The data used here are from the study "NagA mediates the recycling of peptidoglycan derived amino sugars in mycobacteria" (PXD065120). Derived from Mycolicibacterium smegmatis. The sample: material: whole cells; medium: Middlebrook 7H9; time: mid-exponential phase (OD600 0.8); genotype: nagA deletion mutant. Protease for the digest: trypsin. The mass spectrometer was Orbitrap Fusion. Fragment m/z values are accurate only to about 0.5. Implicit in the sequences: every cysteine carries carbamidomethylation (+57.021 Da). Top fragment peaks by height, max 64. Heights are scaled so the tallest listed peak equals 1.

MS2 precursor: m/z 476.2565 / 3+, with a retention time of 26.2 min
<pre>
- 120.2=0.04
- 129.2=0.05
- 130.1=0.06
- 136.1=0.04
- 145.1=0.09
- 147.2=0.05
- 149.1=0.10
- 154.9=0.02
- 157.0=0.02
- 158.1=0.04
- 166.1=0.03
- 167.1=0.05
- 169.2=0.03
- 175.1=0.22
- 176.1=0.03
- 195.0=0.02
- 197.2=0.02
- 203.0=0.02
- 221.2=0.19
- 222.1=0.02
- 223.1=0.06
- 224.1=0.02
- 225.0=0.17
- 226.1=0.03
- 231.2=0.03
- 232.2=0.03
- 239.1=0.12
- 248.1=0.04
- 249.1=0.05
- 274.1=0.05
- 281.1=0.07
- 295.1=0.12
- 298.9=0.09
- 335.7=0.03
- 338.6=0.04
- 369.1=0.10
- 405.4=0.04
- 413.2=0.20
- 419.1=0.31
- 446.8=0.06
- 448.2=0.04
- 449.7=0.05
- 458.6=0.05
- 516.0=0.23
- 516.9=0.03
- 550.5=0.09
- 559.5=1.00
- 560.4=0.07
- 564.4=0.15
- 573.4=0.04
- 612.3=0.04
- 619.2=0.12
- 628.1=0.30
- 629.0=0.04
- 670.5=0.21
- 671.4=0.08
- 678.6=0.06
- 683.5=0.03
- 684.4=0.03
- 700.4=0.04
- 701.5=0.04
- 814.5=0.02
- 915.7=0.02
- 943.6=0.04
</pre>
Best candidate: ATHSGFRPGVLER (almost certain, 99%)
Modified residues: none
Molecular formula: C62H99N21O18
Monoisotopic mass: 1425.7477 Da
Intensity explained: 52%
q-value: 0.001
From protein: Hydrolase (MSMEG_2913, A0QWE5)
Position in protein: 172-184
Neutral mass: 1425.748 Da
Peak labels: 559.5 [y10^2], 419.1 [y11^3 or b8-H2O^2], 628.1 [y11^2], 516.0 [y9^2], 175.1 [y1], 670.5 [y6], 619.2 [y11-H2O^2 or y11-NH3^2], 369.1 [a4], 145.1 [a2], 550.5 [y10-H2O^2], 671.4 [y6+i], 678.6 [y12^2], 573.4 [y5], 120.2 [F immonium], 335.7 [y6^2]